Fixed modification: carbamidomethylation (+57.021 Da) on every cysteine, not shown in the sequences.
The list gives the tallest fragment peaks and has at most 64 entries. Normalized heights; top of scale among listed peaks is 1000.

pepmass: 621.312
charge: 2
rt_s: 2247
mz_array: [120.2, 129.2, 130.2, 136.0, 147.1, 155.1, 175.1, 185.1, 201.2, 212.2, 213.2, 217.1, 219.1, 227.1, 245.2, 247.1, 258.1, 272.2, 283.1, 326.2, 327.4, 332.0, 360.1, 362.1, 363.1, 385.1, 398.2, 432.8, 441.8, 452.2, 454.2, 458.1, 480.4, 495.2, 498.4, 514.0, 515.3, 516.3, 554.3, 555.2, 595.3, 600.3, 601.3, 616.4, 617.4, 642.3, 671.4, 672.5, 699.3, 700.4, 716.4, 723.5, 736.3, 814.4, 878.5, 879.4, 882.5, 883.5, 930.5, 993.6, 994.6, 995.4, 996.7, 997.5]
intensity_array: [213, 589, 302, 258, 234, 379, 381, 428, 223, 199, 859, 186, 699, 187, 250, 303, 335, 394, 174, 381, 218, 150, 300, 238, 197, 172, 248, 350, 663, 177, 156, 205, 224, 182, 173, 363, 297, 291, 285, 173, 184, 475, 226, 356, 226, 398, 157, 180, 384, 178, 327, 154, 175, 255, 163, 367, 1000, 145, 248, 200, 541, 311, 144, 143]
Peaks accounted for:
  147.1 y1
  217.1 a2
  227.1 b2-H2O
  245.2 b2
  332.0 a3
  360.1 b3
  441.8 y8²⁺
  554.3 b5-NH3
  600.3 y5
  601.3 y5 isotope
  642.3 b6
  671.4 y6
  882.5 y8
  883.5 y8 isotope
Peptide call: FPDPNAPEVQK
Assignment confidence: 99%
Other contenders: n/a
Matched intensity: 25% | Bonds covered: 5 of 10 | Protein's organism: Mycolicibacterium smegmatis | Neutral mass: 1240.609 Da | Order taken from the database: F1-P2, P4-N5, P7-Q10

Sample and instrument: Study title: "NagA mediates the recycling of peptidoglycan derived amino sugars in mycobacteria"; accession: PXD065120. Source organism: Mycolicibacterium smegmatis. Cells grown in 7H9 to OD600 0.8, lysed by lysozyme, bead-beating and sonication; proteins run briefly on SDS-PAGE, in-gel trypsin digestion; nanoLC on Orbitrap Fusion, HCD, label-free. Experimental condition: material: whole cells; medium: Middlebrook 7H9; time: mid-exponential phase (OD600 0.8); genotype: nagA deletion mutant. The protein sample was treated with trypsin for digestion. Mass spectrometer used: Orbitrap Fusion. MS2 resolution: low (0.5 m/z tolerance).